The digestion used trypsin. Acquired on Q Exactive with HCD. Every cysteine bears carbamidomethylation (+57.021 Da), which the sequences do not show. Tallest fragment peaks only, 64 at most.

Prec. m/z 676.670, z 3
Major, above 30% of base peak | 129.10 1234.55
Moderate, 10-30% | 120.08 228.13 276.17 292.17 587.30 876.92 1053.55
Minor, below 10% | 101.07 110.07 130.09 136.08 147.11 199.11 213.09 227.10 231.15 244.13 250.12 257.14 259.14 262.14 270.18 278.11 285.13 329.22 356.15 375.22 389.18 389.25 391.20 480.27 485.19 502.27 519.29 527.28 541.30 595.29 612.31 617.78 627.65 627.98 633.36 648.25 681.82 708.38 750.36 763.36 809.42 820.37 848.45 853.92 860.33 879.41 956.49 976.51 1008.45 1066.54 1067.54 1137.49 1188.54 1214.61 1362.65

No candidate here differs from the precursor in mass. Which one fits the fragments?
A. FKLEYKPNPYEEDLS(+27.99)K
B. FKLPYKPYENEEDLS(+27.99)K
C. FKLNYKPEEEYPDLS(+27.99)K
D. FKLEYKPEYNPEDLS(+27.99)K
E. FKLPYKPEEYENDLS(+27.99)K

Candidate C: FKLNYKPEEEYPDLS(+27.99)K. Matched b and y ion counts: 8 for A, 8 for B, 17 for C, 7 for D and 7 for E.

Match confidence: 90%
Identified fragments: 129.10 is y1-H2O, 1234.55 is y10, 587.30 is y5, 120.08 is F immonium, 876.92 is y14 2+, 276.17 is b2, 136.08 is Y immonium, 750.36 is y6, 820.37 is y13 2+, 627.98 is y15 3+ M+1, 617.78 is y10 2+, 391.20 is LNY internal, 389.25 is b3, 375.22 is y3, 1008.45 is y8, 262.14 is y2, 681.82 is y11 2+, 627.65 is y15 3+, 879.41 is y7, 259.14 is b2-NH3, 244.13 is y2-H2O, 147.11 is y1, 1137.49 is y9, 648.25 is PEEEY internal, 519.29 is KLNY internal, 1362.65 is y11, 502.27 is b8-NH3 2+, 356.15 is PEE internal, 485.19 is PEEE internal, 130.09 is y1-NH3, 763.36 is y12 2+